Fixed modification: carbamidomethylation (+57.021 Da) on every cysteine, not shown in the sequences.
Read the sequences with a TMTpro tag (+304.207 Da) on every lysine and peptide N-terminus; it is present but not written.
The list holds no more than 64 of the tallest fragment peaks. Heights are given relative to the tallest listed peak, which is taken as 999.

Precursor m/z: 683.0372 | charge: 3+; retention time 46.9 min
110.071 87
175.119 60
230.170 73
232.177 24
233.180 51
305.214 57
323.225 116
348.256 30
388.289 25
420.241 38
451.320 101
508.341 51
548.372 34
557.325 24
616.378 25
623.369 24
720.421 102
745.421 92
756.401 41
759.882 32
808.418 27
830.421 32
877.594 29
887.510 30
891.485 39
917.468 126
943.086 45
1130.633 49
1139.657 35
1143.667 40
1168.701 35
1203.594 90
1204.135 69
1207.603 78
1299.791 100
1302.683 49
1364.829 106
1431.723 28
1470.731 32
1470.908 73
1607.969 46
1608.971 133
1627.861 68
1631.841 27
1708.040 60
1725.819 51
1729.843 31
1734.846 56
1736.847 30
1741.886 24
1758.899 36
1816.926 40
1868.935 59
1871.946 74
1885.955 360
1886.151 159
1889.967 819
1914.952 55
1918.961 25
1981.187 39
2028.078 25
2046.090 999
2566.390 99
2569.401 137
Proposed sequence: DYKDGDESLQLR (confidence 90%)
Modified residues: only the fixed ones | Formula: C76[13C]14H145N19[15N]4O30 | Error: +0.9 ppm | Explained intensity: 12% | Bonds covered: 7 of 11 | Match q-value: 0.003 | Protein match: Unconventional myosin-Vb (Myo5b, P70569) | Protein positions: 30-41
Ions assigned:
175.119: y1+
616.378: y5+
745.421: y6+
917.468: y8+
1627.861: y11+
420.241: b1+
1130.633: b4+
1302.683: b6+
1431.723: b7+
759.882: b8++
1631.841: b9+
1741.886: b10-H2O+
305.214: tag ion

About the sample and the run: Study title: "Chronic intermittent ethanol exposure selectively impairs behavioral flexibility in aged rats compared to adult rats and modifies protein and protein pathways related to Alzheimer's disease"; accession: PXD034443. The sample is from Rattus norvegicus. Recorded for this sample: material: hippocampus; time: aged (70 weeks old at start); tmt mix: ethanol gavage and water gavage rats; fraction: 18. Proteolysis: trypsin. The mass spectrometer used for acquisition was Q Exactive HF.